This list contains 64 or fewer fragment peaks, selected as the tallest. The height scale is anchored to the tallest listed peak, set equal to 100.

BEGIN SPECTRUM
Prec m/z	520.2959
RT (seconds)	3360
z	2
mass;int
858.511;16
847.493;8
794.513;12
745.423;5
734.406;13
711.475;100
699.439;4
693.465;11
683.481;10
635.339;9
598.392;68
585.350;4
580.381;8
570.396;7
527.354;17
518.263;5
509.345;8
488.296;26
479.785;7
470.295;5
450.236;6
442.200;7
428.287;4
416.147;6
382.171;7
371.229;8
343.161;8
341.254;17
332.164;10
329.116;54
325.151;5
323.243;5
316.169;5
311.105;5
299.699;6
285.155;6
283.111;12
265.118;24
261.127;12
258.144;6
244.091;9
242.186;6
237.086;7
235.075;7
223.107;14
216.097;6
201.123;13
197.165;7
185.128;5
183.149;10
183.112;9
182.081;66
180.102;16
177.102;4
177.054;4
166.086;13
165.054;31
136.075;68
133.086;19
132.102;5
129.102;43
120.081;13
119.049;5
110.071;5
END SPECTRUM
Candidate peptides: {"KLVSVALM(ox)Y": "99%"}
Modifications: oxidation on M8; Chemical formula: C48H82N10O13S; Matched intensity: 65%; Protein's organism: Homo sapiens; Stretches of unproven order: K1-L2
Assignments:
- immonium Y, 136.08
- y1, 182.08
- int(AL), 185.13
- b2, 242.19
- int(SVA), 258.14
- int(LM(ox)), 261.13
- y2-CH4SO, 265.12
- b6++, 299.70
- y2-H2O, 311.11
- b3-H2O, 323.24
- y2, 329.12
- int(ALM(ox)), 332.16
- b3, 341.25
- int(SVAL), 371.23
- b4, 428.29
- y3, 442.20
- precursor-CH4SO++, 488.30
- b5-H2O, 509.35
- b5, 527.35
- a6, 570.40
- b6-H2O, 580.38
- b6, 598.39
- y6-CH4SO, 635.34
- a7, 683.48
- b7-H2O, 693.47
- b7, 711.48
- y7-CH4SO, 734.41
- b8-CH4SO, 794.51
- y8-CH4SO, 847.49
- b8, 858.51

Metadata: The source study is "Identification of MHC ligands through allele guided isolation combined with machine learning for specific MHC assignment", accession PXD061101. The sample was obtained from Homo sapiens. Conditions of this sample: strain: LP-1; material: cell line MHC class I immunopeptides; extract: 35% acetonitrile C18 elution. Was there a digestion step? No, the peptides were measured without protease treatment. Instrument and fragmentation method: Q Exactive, HCD.